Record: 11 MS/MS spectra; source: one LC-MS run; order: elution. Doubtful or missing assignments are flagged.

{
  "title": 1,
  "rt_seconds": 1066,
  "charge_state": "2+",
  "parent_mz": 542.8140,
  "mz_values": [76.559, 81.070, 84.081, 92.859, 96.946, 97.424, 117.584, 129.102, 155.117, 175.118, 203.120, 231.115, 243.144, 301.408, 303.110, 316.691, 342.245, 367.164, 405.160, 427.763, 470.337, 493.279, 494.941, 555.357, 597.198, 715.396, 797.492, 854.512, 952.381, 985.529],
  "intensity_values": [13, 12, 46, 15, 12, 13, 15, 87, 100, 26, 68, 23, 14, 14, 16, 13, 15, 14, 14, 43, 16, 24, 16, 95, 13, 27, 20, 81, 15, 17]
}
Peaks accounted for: 175.118 y_1 | 555.357 y_5 | 797.492 y_8 | 854.512 y_9 | 427.763 y_9^2 | 493.279 y_10^2 | 231.115 b_2 | 203.120 a_2 | 243.144 int(GGK) | 303.110 int(MGGG) | 84.081 imm K-17
Peptide: VMGGGKPIAVR (0.99)
Modified residues: none
Molecular formula: C47H85N15O12S
Monoisotopic mass: 1083.6223 Da
Protein: Glycine--tRNA ligase beta subunit (glyS, A0A0K2GG37)

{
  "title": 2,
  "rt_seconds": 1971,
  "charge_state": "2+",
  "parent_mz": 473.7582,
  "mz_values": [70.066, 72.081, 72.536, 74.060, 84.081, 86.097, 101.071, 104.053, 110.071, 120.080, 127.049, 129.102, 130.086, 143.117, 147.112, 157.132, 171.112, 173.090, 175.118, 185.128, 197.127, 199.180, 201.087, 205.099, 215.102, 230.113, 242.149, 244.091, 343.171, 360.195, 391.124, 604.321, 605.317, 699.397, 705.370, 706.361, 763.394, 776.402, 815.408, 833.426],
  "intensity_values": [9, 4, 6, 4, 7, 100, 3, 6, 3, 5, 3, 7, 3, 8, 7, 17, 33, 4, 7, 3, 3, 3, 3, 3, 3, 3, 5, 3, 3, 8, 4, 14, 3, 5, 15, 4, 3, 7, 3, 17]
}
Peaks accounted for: 175.118 y_1 | 360.195 y_3 | 604.321 y_5 | 705.370 y_6 | 776.402 y_7 | 833.426 y_8 | 171.112 b_2 | 242.149 b_3 | 343.171 y_3-17 | 815.408 y_8-18 | 143.117 a_2 | 173.090 int(AT) | 230.113 int(GAT) | 74.060 imm T | 86.097 imm L/I | 104.053 imm M
Peptide: LGATMLNAR (0.99)
Modified residues: none
Molecular formula: C39H71N13O12S
Monoisotopic mass: 945.5066 Da
Protein: O-methyltransferase, family 2:Generic methyltransferase (NITMOv2_1322, A0A0K2G9Y2)

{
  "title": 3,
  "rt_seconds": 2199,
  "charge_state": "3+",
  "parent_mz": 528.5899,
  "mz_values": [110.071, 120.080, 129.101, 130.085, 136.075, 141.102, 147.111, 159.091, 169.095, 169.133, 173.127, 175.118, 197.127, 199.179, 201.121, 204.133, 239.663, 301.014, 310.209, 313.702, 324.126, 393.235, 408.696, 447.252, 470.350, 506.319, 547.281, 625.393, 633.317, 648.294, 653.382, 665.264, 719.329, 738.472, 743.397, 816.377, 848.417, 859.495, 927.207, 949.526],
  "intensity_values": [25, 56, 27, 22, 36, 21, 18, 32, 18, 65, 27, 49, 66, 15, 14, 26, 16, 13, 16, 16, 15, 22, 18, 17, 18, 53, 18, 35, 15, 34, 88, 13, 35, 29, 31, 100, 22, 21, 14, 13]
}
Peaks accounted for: 147.111 y_1 | 204.133 y_2 | 547.281 y_6 | 743.397 y_8 | 201.121 b_2 | 719.329 b_14^2 | 129.101 y_1-18 | 130.085 y_1-17 | 173.127 a_2 | 324.126 int(GHE) | 110.071 imm H | 159.091 imm W
Peptide: VTWMGHEPVTAGNGK (0.90)
Modified residues: none
Molecular formula: C69H106N20O21S
Monoisotopic mass: 1582.7562 Da
Protein: Sigma-54 dependent transcriptional regulator (NITMOv2_2895, A0A0K2GEB8)
Probable co-eluting peptide: RHVLFIPANETER [z=3] - 175.118 y_1 | 393.235 b_3 | 506.319 b_4 | 648.294 y_5 | 653.382 b_5 | 816.377 y_7

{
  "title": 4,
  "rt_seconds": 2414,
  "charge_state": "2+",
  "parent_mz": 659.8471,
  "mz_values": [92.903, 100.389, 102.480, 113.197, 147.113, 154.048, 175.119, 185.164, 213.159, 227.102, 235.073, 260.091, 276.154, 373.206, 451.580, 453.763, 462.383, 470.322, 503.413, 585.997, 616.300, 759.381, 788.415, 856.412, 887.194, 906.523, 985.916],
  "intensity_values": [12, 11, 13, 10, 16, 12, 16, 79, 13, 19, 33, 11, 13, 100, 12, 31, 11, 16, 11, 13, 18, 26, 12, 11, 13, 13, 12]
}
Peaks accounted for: 147.113 y_1 | 276.154 y_2 | 373.206 y_3 | 759.381 y_7 | 213.159 b_2 | 185.164 a_2 | 227.102 int(PE) | 235.073 int(SM(+15.99))
Peptide: LVSM(+15.99)ITEGVPEK (0.90)
Modified residues: oxidation on M4
Molecular formula: C57H99N13O20S
Monoisotopic mass: 1317.6850 Da
Protein: ATP citrate lyase, alpha subunit (aclA, A0A0K2G940)

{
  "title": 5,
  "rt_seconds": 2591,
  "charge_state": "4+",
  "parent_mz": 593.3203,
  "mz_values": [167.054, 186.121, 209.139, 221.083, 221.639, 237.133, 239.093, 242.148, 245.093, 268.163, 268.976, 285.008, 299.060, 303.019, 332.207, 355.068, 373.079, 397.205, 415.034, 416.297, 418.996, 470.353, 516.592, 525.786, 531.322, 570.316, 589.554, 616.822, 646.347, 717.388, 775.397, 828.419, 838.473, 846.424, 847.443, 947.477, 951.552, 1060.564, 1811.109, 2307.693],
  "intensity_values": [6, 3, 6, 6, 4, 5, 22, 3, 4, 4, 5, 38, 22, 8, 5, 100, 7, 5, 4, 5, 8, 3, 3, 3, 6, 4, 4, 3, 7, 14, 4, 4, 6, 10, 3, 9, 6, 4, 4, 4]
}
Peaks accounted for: 416.297 y_3 | 531.322 y_4 | 646.347 y_5 | 717.388 y_6 | 846.424 y_7 | 947.477 y_8 | 1060.564 y_9 | 616.822 y_11^2 | 516.592 y_14^3 | 828.419 y_7-18 | 525.786 b_10-17^2
Peptide: KIGKPAVEPM(+15.99)ATALTEADDRLK (0.90)
Modified residues: oxidation on M10
Molecular formula: C102H176N28O34S
Monoisotopic mass: 2369.2624 Da
Protein: HEAT repeat domain-containing protein (NITMOv2_4495, A0A0K2GJ17)

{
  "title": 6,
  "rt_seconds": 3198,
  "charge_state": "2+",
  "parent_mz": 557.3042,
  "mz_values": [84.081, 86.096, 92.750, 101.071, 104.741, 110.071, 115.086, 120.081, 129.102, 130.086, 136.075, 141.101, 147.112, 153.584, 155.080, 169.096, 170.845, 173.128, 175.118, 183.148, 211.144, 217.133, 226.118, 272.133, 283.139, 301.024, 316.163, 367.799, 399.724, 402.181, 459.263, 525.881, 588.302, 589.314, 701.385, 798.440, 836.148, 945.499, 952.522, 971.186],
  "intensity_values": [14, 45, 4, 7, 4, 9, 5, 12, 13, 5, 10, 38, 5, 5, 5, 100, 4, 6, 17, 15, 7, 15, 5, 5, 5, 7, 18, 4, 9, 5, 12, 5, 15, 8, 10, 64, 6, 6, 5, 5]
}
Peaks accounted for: 147.112 y_1 | 588.302 y_6 | 798.440 y_8 | 399.724 y_8^2 | 316.163 b_3 | 129.102 y_1-18 | 130.086 y_1-17 | 217.133 a_2 | 226.118 int(PAG) | 84.081 imm K-17 | 86.096 imm L/I | 101.071 imm Q
Peptide: LMALPAGNQAK (0.65); alternatively LMAPLAGNQAK (0.20)
The peaks leave doubt about the order of one residue pair.

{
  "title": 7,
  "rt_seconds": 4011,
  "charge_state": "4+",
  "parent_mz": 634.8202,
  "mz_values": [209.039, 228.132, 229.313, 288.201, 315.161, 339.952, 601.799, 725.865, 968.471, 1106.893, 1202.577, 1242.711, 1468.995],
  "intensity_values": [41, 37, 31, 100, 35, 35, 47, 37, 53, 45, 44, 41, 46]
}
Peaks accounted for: 288.201 y_2 | 968.471 y_8 | 1202.577 y_10 | 601.799 y_10^2 | 315.161 b_3 | 228.132 int(IN)
Peptide: DKAVGVINSYTSVPHTFTSEDIR (0.60)

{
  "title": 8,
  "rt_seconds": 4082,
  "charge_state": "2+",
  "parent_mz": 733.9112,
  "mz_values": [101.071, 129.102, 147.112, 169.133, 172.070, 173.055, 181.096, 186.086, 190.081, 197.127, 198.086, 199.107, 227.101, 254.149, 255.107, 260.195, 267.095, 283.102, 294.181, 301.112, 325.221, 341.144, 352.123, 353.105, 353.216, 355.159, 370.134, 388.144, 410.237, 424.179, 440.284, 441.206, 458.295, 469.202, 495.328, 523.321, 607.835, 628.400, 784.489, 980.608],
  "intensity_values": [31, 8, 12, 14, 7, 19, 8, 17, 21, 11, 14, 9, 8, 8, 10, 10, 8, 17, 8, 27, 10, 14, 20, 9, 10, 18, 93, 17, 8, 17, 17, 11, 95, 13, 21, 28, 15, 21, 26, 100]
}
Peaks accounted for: 147.112 y_1 | 260.195 y_2 | 458.295 y_4 | 628.400 y_6 | 784.489 y_8 | 980.608 y_10 | 173.055 b_2 | 301.112 b_3 | 388.144 b_4 | 129.102 y_1-18 | 440.284 y_4-18 | 283.102 b_3-18 | 370.134 b_4-18 | 469.202 b_5-18 | 169.133 int(VP-28) | 181.096 int(PT-18) | 186.086 int(GQ) | 197.127 int(VP) | 199.107 int(PT) | 254.149 int(PVG) | 353.216 int(VPVG) | 410.237 int(PVGVG) | 523.321 int(PVGVGL) | 101.071 imm Q
Peptide: DGQSVPVGVGLPTIK (0.99)
Modified residues: none
Molecular formula: C65H111N17O21
Monoisotopic mass: 1465.8140 Da
Protein: Putative peptidase (tldD, A0A0K2GAC9)

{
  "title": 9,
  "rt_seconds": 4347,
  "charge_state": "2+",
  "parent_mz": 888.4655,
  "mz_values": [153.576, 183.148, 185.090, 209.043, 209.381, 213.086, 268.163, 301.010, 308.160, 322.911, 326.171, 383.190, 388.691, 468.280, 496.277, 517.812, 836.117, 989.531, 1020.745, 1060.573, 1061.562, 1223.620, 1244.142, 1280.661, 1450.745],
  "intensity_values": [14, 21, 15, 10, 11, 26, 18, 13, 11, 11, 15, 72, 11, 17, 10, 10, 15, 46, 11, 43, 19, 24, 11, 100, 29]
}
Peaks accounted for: 989.531 y_10 | 1060.573 y_11 | 1223.620 y_12 | 1280.661 y_13 | 1450.745 y_15 | 213.086 b_2 | 326.171 b_3 | 383.190 b_4 | 496.277 b_5 | 308.160 b_3-18 | 185.090 a_2 | 468.280 a_5 | 268.163 int(PLG)
Peptide: DPLGIGYAGTGVQTSLAR (0.90)
Modified residues: none
Molecular formula: C77H126N22O26
Monoisotopic mass: 1774.9214 Da
Protein: Phosphate ABC transporter, periplasmic phosphate-binding protein (pstS, A0A0K2GC49)

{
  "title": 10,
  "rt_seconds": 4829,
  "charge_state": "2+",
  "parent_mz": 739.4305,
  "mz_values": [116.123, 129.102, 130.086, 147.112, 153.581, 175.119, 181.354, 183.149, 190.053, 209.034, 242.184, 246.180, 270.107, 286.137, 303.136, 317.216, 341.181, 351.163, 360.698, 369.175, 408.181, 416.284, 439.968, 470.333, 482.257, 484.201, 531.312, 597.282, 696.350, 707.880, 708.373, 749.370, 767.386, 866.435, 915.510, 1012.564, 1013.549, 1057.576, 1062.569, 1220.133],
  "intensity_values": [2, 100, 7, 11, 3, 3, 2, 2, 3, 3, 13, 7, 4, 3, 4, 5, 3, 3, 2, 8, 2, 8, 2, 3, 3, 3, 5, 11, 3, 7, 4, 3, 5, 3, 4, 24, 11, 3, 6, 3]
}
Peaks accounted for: 147.112 y_1 | 246.180 y_2 | 317.216 y_3 | 416.284 y_4 | 531.312 y_5 | 915.510 y_9 | 1012.564 y_10 | 1062.569 b_10 | 129.102 y_1-18 | 130.086 y_1-17 | 270.107 int(PGD) | 286.137 int(DVA) | 369.175 int(PGDV) | 482.257 int(PGDVI) | 597.282 int(PGDVID)
Peptide: (-17.03)-QILKPGDVIDVAVK (0.99)
Modified residues: cyclisation to pyroglutamate on the N-terminus
Molecular formula: C68H116N16O20
Monoisotopic mass: 1476.8552 Da
Protein: Penicillin-binding protein 1A (mrcA, A0A0K2GID9)

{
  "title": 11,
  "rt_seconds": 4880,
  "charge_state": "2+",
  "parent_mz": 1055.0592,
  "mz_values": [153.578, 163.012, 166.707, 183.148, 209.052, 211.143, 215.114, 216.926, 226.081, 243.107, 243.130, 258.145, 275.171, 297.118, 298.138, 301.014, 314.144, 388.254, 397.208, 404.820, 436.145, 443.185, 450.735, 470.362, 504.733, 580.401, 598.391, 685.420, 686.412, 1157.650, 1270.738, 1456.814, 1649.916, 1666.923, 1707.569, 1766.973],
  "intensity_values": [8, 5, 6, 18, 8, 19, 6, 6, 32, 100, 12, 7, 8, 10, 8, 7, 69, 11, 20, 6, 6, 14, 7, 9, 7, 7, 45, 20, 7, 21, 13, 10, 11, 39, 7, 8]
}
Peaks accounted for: 275.171 y_2 | 388.254 y_3 | 598.391 y_5 | 685.420 y_6 | 1157.650 y_11 | 1270.738 y_12 | 1456.814 y_14 | 1666.923 y_16 | 243.107 b_2 | 314.144 b_3 | 443.185 b_4 | 258.145 y_2-17 | 1649.916 y_16-17 | 226.081 b_2-17 | 297.118 b_3-17 | 215.114 a_2 | 183.148 int(PI-28) | 211.143 int(PI) | 298.138 int(AEP) | 397.208 int(EPIG)
Peptide: NQAEPIGEITSGNLSPLLQK (0.99)
Modified residues: none
Molecular formula: C91H153N25O32
Monoisotopic mass: 2108.1113 Da
Protein: Aminomethyltransferase (gcvT, A0A0K2G6S5)

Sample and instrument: In terms of species, the sample is from Nitrospira moscoviensis. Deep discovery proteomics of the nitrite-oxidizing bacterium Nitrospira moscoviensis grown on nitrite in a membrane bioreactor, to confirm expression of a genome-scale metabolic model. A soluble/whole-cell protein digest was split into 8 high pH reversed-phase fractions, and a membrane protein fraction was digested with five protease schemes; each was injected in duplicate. The sample: run type: fraction series; strain: M-1; genome: NZ_CP011801.1; material: cells; medium: NOB mineral salts medium with nitrite; setting: membrane bioreactor, steady state; extract: soluble protein fraction, high pH reversed-phase fractionated; fraction: high pH fraction 5. Peptides were generated by digestion with trypsin. Tandem mass spectra were obtained on Q Exactive.